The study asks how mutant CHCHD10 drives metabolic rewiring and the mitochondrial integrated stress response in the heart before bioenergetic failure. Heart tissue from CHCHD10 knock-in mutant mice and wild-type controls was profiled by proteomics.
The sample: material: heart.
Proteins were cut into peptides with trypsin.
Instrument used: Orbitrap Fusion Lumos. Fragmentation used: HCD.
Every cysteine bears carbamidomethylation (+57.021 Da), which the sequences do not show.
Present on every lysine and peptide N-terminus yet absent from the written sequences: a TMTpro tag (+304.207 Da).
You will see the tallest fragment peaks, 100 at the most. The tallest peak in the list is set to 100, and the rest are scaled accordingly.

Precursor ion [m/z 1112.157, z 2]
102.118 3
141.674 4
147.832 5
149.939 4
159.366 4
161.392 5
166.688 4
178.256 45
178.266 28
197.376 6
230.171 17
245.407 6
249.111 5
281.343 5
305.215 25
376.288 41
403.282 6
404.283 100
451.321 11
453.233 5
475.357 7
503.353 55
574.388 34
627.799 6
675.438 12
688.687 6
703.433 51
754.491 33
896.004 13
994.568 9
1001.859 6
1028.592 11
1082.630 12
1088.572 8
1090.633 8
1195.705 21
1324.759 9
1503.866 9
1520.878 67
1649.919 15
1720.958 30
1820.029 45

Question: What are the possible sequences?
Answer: VVAEPVELAQEFRK (99%)

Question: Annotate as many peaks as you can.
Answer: {"305.215": "tag ion", "376.288": "a1", "404.283": "b1", "451.321": "y1", "475.357": "a2", "503.353": "b2", "574.388": "b3", "675.438": "a4", "703.433": "b4", "754.491": "y3", "994.568": "y5-17", "1028.592": "b7", "1082.630": "y6", "1195.705": "y7", "1324.759": "y8", "1520.878": "y10", "1649.919": "y11", "1720.958": "y12", "1820.029": "y13"}